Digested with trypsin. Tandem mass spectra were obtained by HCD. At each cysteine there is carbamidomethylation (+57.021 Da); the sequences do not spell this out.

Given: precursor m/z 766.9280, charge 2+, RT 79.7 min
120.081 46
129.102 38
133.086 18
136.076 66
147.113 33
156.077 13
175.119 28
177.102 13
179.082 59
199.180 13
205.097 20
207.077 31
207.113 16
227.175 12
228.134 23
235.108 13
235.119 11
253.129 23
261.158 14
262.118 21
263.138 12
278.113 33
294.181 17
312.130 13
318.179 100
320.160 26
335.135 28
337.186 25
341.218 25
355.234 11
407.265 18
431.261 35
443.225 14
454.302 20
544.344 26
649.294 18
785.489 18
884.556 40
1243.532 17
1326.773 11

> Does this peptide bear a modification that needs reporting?
Modified: yes (carbamylation on the N-terminus).

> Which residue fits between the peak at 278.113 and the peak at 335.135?
The gap amounts to 57.022; the matching residue is glycine (G) at residue mass 57.021.

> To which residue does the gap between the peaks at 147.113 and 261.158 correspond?
The residue mass of asparagine (N) is 114.043, which matches the gap of 114.045.

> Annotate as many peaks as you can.
- y1, 147.113
- y2, 261.158
- y3, 318.179
- y4, 431.261
- y5, 544.344
- y7, 785.489
- y8, 884.556
- y13, 1326.773
- b1, 207.077
- b2, 278.113
- b3, 335.135
- b6, 649.294
- y1-H2O, 129.102
- a1, 179.082
- internal LL-CO, 199.180
- internal LL, 227.175
- internal NI, 228.134
- internal IVQ, 341.218
- internal QLL, 355.234
- internal IVQL, 454.302
- imm Y, 136.076

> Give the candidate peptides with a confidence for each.
[Carbamyl]-YAGSNIVQLLIGNK (confidence 99%)

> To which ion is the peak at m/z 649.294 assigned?
That's b6 at m/z 649.294, in other words the first 6 residues (YAGSNI), charge 1+.

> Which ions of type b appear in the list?
b1, b2, b3 and b6.